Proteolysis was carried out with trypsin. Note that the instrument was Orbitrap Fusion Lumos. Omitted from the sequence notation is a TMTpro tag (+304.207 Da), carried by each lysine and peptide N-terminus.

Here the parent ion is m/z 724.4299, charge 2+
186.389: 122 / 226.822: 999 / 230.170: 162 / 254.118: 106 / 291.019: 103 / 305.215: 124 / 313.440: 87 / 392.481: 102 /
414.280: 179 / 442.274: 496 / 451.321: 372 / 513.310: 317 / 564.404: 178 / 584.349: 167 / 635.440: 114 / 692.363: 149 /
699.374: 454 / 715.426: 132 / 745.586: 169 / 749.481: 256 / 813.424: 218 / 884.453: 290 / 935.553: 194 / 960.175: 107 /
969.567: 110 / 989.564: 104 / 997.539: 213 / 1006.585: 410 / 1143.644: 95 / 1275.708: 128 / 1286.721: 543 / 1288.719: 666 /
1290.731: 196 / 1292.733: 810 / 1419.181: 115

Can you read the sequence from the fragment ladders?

Precursor at m/z 724.4299 and 2+, hence neutral mass 1446.845 Da.

Reading from the C-terminal end, the y series starts at water plus a proton (19.018):
y1 451.321: +432.303 = K(+304.21)
y2 564.404: +113.083 = L/I
y3 635.440: +71.036 = A
y4 749.481: +114.041 = N
y? 935.553: +186.072 = a gap consistent with W, or A + D, or E + G
y? 1006.585: +71.032 = A
Subtracting the last y ion from MH+: 441.27 = H with the terminal +304.21

b series from the N-terminal end, starting value H+ (1.007):
b1 442.274: +441.267 = H with the terminal +304.21
b2 513.310: +71.036 = A
b3 584.349: +71.039 = A
b4 699.374: +115.025 = D
b5 813.424: +114.050 = N
b6 884.453: +71.029 = A
b7 997.539: +113.086 = L/I
Remaining mass between the last b ion and MH+ - H2O: 432.30 = K(+304.21)

The peptide that matches is HAADNALK, with a calculated mass of 1446.844 Da. The mass differences alone cannot distinguish L from I.

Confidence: firm
Ions assigned: 305.215 (cleaved tag) | 414.280 (a1) | 442.274 (b1) | 451.321 (y1) | 513.310 (b2) | 564.404 (y2) | 584.349 (b3) | 635.440 (y3) | 699.374 (b4) | 715.426 (precursor-H2O²⁺) | 749.481 (y4) | 813.424 (b5) | 884.453 (b6) | 935.553 (y6) | 989.564 (y7-NH3) | 997.539 (b7) | 1006.585 (y7)